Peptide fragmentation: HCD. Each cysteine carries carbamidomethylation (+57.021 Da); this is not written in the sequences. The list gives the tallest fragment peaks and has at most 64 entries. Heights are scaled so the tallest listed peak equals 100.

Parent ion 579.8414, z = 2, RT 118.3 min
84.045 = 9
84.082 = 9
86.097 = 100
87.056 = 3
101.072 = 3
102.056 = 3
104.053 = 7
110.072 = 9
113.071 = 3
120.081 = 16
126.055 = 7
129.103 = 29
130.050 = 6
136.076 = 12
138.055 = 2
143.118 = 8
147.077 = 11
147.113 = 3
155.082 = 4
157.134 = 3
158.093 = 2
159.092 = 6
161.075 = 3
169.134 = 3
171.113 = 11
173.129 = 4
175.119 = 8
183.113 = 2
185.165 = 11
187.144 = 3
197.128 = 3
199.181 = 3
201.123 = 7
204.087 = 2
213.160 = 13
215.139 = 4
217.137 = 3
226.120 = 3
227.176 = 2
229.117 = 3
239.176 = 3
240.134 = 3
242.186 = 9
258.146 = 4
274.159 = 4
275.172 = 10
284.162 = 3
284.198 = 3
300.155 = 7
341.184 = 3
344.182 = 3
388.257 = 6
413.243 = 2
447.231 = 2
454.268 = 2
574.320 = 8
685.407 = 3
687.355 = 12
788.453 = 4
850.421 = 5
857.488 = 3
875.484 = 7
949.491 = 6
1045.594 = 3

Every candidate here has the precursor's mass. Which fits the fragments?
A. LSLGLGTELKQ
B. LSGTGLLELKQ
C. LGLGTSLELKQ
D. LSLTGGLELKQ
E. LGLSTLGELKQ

E, sequence LGLSTLGELKQ.

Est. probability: 0.99
Matched peaks: 84.045: immonium E-H2O | 84.082: immonium K-NH3 | 86.097: immonium L/I | 101.072: immonium Q | 102.056: immonium E | 130.050: y1-NH3 | 143.118: a2 | 147.077: y1 | 171.113: b2 | 173.129: int. LS-CO | 183.113: int. LS-H2O | 187.144: int. TL-CO | 197.128: int. TL-H2O | 201.123: int. LS | 215.139: int. TL | 242.186: int. LK | 258.146: y2-NH3 | 275.172: y2 | 284.198: b3 | 300.155: int. LGE | 388.257: y3 | 413.243: int. LGEL | 454.268: b5-H2O | 574.320: y5 | 788.453: y7 | 875.484: y8 | 1045.594: y10